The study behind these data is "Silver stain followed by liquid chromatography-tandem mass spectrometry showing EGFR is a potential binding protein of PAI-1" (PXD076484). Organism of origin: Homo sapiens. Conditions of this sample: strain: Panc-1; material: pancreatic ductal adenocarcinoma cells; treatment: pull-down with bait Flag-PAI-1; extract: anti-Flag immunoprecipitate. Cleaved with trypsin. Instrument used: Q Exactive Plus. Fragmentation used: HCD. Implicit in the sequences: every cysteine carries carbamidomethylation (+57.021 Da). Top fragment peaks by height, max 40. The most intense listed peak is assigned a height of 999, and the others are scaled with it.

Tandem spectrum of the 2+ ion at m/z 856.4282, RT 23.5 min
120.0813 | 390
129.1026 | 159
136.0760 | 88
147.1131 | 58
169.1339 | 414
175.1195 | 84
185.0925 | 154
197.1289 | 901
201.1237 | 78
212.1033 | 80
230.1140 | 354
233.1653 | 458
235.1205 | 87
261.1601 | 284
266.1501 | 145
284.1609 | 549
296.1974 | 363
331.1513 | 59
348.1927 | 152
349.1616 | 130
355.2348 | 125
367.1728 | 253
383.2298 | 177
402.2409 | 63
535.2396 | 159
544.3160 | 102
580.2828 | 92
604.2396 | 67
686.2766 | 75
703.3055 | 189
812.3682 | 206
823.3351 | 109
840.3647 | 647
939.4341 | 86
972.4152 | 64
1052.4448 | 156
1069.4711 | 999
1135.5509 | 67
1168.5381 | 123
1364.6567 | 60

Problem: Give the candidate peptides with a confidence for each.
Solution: {"FLSPVVPNYDNVHPN": "firm"}

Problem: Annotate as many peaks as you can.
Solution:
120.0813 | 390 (Imm-F)
129.1026 | 159 (none)
136.0760 | 88 (Imm-Y)
147.1131 | 58 (none)
169.1339 | 414 (int PV-28)
175.1195 | 84 (none)
185.0925 | 154 (int SP)
197.1289 | 901 (int PV)
201.1237 | 78 (int LS)
212.1033 | 80 (y2-18)
230.1140 | 354 (y2)
233.1653 | 458 (a2)
235.1205 | 87 (int HP)
261.1601 | 284 (b2)
266.1501 | 145 (int SPV-18)
284.1609 | 549 (int SPV)
296.1974 | 363 (int PVV)
331.1513 | 59 (none)
348.1927 | 152 (b3)
349.1616 | 130 (y3-18)
355.2348 | 125 (none)
367.1728 | 253 (y3)
383.2298 | 177 (int SPVV)
402.2409 | 63 (none)
535.2396 | 159 (y9^2+)
544.3160 | 102 (b5)
580.2828 | 92 (y5)
604.2396 | 67 (int PNYDN)
686.2766 | 75 (none)
703.3055 | 189 (int PNYDNV)
812.3682 | 206 (none)
823.3351 | 109 (none)
840.3647 | 647 (y7-18)
939.4341 | 86 (none)
972.4152 | 64 (y8)
1052.4448 | 156 (y9-17)
1069.4711 | 999 (y9)
1135.5509 | 67 (none)
1168.5381 | 123 (y10)
1364.6567 | 60 (y12)

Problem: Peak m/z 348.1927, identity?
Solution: Ion: b3. m/z: 348.1927. Corresponds to the first 3 residues (FLS), charge 1+.